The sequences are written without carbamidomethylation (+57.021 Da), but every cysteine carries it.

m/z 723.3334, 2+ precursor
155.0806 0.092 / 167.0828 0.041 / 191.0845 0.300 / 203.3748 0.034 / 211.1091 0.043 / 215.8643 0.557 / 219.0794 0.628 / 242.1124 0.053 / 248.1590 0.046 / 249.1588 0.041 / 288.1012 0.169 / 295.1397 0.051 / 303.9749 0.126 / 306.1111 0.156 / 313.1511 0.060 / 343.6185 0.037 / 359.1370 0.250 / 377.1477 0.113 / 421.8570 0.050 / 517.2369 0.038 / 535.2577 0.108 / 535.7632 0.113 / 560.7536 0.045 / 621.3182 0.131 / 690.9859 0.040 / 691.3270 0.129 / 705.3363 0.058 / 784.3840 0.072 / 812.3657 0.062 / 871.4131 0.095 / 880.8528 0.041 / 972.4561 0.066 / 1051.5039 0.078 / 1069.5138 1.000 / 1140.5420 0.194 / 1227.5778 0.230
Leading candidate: M(+15.99)ASAPTSYGNTTTK
Certainty: confident
Not ruled out: none close
Modified residues: oxidation on M1
Precursor error: +1.3 ppm
Share of listed intensity explained: 76%
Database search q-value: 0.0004
From protein: Sec1 family domain-containing protein 1 (SCFD1, A0AAA9RXC4)
Position in protein: 501-514
Identified fragments: 155.08 (b2-CH4SO), 191.08 (a2), 219.08 (b2), 242.11 (b3-CH4SO), 248.16 (y2), 288.10 (b3-H2O), 306.11 (b3), 313.15 (b4-CH4SO), 359.14 (b4-H2O), 377.15 (b4), 535.26 (y10(2+)), 535.76 (y10(2+) 13C), 621.32 (y6), 691.33 (parent-CH4SO(2+)), 784.38 (y7), 871.41 (y8), 972.46 (y9), 1051.50 (y10-H2O), 1069.51 (y10), 1140.54 (y11), 1227.58 (y12)

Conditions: The sample was prepared from Bos taurus. Experimental condition: material: testes parenchyma. The protease used was trypsin. Run on Q Exactive, fragmented with HCD.